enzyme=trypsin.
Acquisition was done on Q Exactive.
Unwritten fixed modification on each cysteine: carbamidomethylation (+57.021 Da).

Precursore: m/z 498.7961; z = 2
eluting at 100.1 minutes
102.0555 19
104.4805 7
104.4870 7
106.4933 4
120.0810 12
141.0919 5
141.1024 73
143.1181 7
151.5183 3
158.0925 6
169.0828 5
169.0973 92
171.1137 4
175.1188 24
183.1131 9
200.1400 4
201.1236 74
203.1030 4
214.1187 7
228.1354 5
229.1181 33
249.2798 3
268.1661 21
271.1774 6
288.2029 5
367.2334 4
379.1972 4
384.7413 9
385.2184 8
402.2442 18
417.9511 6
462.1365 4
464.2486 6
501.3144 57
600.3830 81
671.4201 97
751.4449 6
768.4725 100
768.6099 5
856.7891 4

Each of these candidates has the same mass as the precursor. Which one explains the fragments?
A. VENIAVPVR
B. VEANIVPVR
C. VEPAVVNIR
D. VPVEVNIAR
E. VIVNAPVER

It is C, VEPAVVNIR.

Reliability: secure, 99%
Fragment ions: 768.47 is y7, 671.42 is y6, 169.10 is internal PA, 600.38 is y5, 201.12 is a2, 141.10 is internal PA-CO, 501.31 is y4, 229.12 is b2, 175.12 is y1, 268.17 is internal PAV, 102.06 is imm. E, 402.24 is y3, 384.74 is y7^2, 385.22 is y3-NH3, 214.12 is internal VN, 143.12 is internal AV-CO, 158.09 is y1-NH3, 271.18 is y2-NH3, 751.44 is y7-NH3, 228.14 is internal NI, 288.20 is y2, 171.11 is internal AV, 367.23 is internal PAVV, 200.14 is internal NI-CO, 379.20 is b4-H2O